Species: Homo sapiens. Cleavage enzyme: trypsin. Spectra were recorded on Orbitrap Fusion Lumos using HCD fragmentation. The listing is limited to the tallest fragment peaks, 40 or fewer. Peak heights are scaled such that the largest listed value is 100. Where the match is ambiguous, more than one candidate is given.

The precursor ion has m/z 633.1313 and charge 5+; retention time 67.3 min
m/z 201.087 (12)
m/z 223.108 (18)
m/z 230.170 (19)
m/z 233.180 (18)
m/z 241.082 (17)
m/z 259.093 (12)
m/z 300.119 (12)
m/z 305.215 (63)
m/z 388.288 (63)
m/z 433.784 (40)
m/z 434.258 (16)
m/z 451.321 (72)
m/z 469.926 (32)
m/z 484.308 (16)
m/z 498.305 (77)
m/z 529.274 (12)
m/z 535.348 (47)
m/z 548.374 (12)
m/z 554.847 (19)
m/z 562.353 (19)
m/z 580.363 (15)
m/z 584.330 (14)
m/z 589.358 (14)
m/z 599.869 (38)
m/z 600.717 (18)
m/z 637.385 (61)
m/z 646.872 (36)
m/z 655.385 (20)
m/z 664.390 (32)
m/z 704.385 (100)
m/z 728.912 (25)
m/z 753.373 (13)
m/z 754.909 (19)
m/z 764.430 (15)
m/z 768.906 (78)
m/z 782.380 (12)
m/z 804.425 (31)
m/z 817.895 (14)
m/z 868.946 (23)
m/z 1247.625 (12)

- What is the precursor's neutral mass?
  3160.620 Da, which is the difference m/z − 1.00728 multiplied by 5.

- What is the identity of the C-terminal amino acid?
  Lysine (K).

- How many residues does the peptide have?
  16 residues long.

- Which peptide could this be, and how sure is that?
  [+304.2071]-EK[+304.2071]EIS[+79.9663]DDEAEEEK[+304.2071]GEK[+304.2071]
P(correct): 0.99

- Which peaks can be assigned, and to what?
  internal EA: 201.087
internal EE-H2O: 241.082
internal EE: 259.093
whole tag: 305.215
b2(2+): 433.784
b1: 434.258
y1: 451.321
b3(2+): 498.305
y4(2+): 535.348
b4(2+): 554.847
y2-H2O: 562.353
y2: 580.363
b5-H3PO4(2+): 589.358
y5(2+): 599.869
y3: 637.385
b6-H3PO4(2+): 646.872
y6-H2O(2+): 655.385
y6(2+): 664.390
b7-H3PO4(2+): 704.385
y7(2+): 728.912
b7(2+): 753.373
y8(2+): 764.430
b8-H3PO4(2+): 768.906
b9-H3PO4(2+): 804.425
b8(2+): 817.895
b10-H3PO4(2+): 868.946